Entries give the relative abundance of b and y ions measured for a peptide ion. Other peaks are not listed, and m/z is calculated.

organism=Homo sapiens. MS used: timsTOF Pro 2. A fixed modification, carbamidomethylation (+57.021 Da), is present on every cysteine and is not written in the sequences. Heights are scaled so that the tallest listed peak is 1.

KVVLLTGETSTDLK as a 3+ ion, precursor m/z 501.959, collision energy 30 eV
260.197|0.62 [y2]
327.239|0.52 [b3]
440.323|0.65 [b4]
476.235|0.47 [y9^2]
476.271|0.51 [y4]
553.407|0.54 [b5]
563.304|0.57 [y5]
654.455|0.78 [b6]
664.351|1.00 [y6]
688.388|0.19 [y13^2]
711.476|0.42 [b7]
793.394|0.45 [y7]
840.519|0.68 [b8]
850.415|0.50 [y8]
951.463|0.05 [y9]

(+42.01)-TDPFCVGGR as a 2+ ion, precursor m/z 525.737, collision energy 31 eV
259.092|0.85 [b2]
388.230|0.94 [y4]
548.261|0.75 [y5]
695.329|0.95 [y6]
792.382|1.00 [y7]
907.409|0.58 [y8]

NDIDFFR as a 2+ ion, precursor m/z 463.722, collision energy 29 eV
322.187|0.36 [y2]
458.188|0.46 [b4]
469.256|1.00 [y3]
584.283|0.85 [y4]
697.367|0.69 [y5]
812.394|0.58 [y6]

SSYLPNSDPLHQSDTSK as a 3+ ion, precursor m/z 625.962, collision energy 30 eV
335.193|0.12 [y3]
338.135|0.17 [b3]
450.219|0.08 [y4]
451.219|0.11 [b4]
506.757|0.14 [y9^2]
537.251|0.07 [y5]
607.786|0.15 [y11^2]
664.807|0.11 [y12^2]
665.310|0.15 [y6]
670.318|0.08 [b12^2]
713.334|1.00 [y13^2]
713.833|0.42 [b13^2]
769.876|0.20 [y14^2]
802.369|0.12 [y7]
851.408|0.05 [y15^2]
961.426|0.06 [b9]
1012.506|0.08 [y9]
1214.565|0.11 [y11]
1328.608|0.09 [y12]

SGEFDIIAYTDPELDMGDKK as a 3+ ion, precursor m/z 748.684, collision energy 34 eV
274.103|0.67 [b3]
421.172|0.72 [b4]
536.199|0.55 [b5]
574.269|0.72 [y10^2]
578.297|0.58 [y5]
624.792|1.00 [y11^2]
649.283|0.41 [b6]
693.324|0.38 [y6]
706.324|0.63 [y12^2]
741.843|0.68 [y13^2]
762.367|0.37 [b7]
798.385|0.73 [y14^2]
806.408|0.47 [y7]
833.404|0.48 [b8]
854.927|0.69 [y15^2]
912.440|0.50 [y16^2]
935.450|0.26 [y8]
985.974|0.50 [y17^2]
1032.503|0.28 [y9]
1079.006|0.43 [y19^2]
1147.530|0.30 [y10]
1248.578|0.29 [y11]

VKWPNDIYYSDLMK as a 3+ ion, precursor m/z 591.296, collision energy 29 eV
297.152|0.05 [y5^2]
370.690|0.94 [b6^2]
391.237|0.44 [y3]
427.232|0.93 [b7^2]
506.264|0.71 [y4]
511.303|0.82 [b4]
593.296|0.51 [y5]
625.346|0.44 [b5]
740.373|0.78 [b6]
756.360|0.64 [y6]
772.858|0.62 [y12^2]
853.457|0.71 [b7]
919.423|1.00 [y7]
1016.520|0.39 [b8]

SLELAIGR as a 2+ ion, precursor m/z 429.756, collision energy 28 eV
232.140|1.00 [y2]
330.166|0.50 [b3]
345.224|0.22 [y3]
416.262|0.92 [y4]
529.346|0.73 [y5]
658.388|0.79 [y6]

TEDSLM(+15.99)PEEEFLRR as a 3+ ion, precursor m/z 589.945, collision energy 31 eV
231.098|0.30 [b2]
346.124|0.41 [b3]
425.233|0.43 [y6^2]
538.280|0.26 [y8^2]
546.241|0.14 [b5]
591.373|0.21 [y4]
611.798|0.39 [y9^2]
668.340|0.22 [y10^2]
693.276|0.11 [b6]
711.856|0.41 [y11^2]
720.415|0.17 [y5]
769.369|1.00 [y12^2]
833.891|0.34 [y13^2]
849.458|0.16 [y6]
978.500|0.19 [y7]
1075.553|0.32 [y8]

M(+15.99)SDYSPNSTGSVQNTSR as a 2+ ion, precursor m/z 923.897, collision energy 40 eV
350.102|0.49 [b3]
477.242|0.64 [y4]
513.165|0.55 [b4]
600.197|1.00 [b5]
605.300|0.85 [y5]
848.422|0.58 [y8]
898.325|0.29 [b8]
1242.494|0.69 [b12]
1247.597|0.54 [y12]
1334.630|0.73 [y13]
1497.693|0.37 [y14]